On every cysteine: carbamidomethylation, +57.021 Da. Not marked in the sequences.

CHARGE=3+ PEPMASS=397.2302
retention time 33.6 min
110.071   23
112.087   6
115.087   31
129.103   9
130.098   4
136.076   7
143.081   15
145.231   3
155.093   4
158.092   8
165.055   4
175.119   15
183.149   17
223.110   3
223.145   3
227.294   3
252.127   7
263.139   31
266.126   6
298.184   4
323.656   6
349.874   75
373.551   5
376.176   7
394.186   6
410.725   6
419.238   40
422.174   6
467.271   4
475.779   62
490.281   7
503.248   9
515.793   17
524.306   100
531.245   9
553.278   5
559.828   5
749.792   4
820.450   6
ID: AAPIKRYTGGR (high, 99%)
Modifications: none
Elemental formula: C52H88N18O14
Monoisotopic mass: 1188.6727 Da
Mass error: -3.3 ppm
Explained intensity: 69%
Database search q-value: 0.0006
Neutral mass: 1188.669 Da
Stretches of unproven order: K5-R6, Y7-G10
Matched peaks: 112.087: imm(R-NH3), 115.087: a2, 136.076: imm(Y), 143.081: b2, 158.092: y1-NH3, 175.119: y1, 349.874: y9+++, 373.551: y10+++, 410.725: y7-NH3++, 419.238: y7++, 467.271: y8-NH3++, 475.779: y8++, 515.793: y9-NH3++, 524.306: y9++, 553.278: y5, 559.828: y10++

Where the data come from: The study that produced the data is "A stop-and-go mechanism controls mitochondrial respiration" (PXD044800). The sample was taken from Saccharomyces cerevisiae. Conditions of this sample: material: mitochondria. Protein cleavage by trypsin. The mass spectrometer used for acquisition was Orbitrap Exploris 480.